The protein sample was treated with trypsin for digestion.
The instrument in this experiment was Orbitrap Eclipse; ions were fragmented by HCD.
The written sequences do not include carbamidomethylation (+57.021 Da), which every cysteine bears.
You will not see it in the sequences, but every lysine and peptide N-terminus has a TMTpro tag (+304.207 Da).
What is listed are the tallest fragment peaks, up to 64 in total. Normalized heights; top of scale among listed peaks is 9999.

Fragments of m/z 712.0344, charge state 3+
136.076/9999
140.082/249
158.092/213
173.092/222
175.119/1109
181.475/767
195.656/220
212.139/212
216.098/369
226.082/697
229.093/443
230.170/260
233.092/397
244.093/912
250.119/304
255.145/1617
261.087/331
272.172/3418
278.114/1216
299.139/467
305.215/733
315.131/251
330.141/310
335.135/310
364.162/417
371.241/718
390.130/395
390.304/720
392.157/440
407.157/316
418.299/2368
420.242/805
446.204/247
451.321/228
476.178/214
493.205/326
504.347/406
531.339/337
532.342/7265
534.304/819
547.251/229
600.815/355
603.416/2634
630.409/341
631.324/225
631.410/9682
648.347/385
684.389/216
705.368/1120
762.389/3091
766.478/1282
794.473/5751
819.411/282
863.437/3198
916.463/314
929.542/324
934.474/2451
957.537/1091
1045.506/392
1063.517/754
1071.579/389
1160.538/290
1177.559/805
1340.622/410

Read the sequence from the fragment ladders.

The precursor's neutral mass is 2133.081 Da, given m/z 712.0344 and charge 3+.

y-ion ladder, read starting at the C-terminus, from H2O plus a proton (19.018):
y1 175.119: +156.101 = R
y2 272.172: +97.053 = P
y3 371.241: +99.069 = V
y4 534.304: +163.063 = Y
y5 648.347: +114.043 = N
y6 705.368: +57.021 = G
y7 762.389: +57.021 = G
y8 863.437: +101.048 = T
y9 934.474: +71.037 = A
y10 1063.517: +129.043 = E
y11 1177.559: +114.042 = N
y12 1340.622: +163.063 = Y
Between the last y ion and the whole peptide (MH+): 793.47 = residues left unassigned

b series read N-terminus first; origin at a proton (1.007):
b1 418.299: +417.292 = L/I with the terminal +304.21
b2 532.342: +114.043 = N
b3 631.410: +99.068 = V
b4 794.473: +163.063 = Y
b5 957.537: +163.064 = Y
b6 1071.579: +114.042 = N

Peptide match INVYYNEATGGNYVPR; calc. mass 2133.082 Da. Telling L from I takes more than these masses.

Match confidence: 0.99
Peaks accounted for: 136.08 -> immonium Y, 158.09 -> y1-NH3, 173.09 -> internal-AT, 175.12 -> y1, 216.10 -> internal-TGG, 226.08 -> internal-NE-H2O, 229.09 -> internal-GGN, 244.09 -> internal-NE, 250.12 -> internal-YN-CO, 255.15 -> y2-NH3, 272.17 -> y2, 278.11 -> internal-YN, 305.22 -> whole tag, 315.13 -> internal-NEA, 330.14 -> internal-TGGN, 335.14 -> internal-GNY, 371.24 -> y3, 390.30 -> a1, 392.16 -> internal-GGNY, 407.16 -> internal-YNE, 418.30 -> b1, 504.35 -> a2, 532.34 -> b2, 534.30 -> y4, 603.42 -> a3, 631.32 -> y5-NH3, 631.41 -> b3, 648.35 -> y5, 705.37 -> y6, 762.39 -> y7, 766.48 -> a4, 794.47 -> b4, 863.44 -> y8, 916.46 -> y9-H2O, 929.54 -> a5, 934.47 -> y9, 957.54 -> b5, 1045.51 -> y10-H2O, 1063.52 -> y10, 1071.58 -> b6, 1160.54 -> y11-NH3, 1177.56 -> y11, 1340.62 -> y12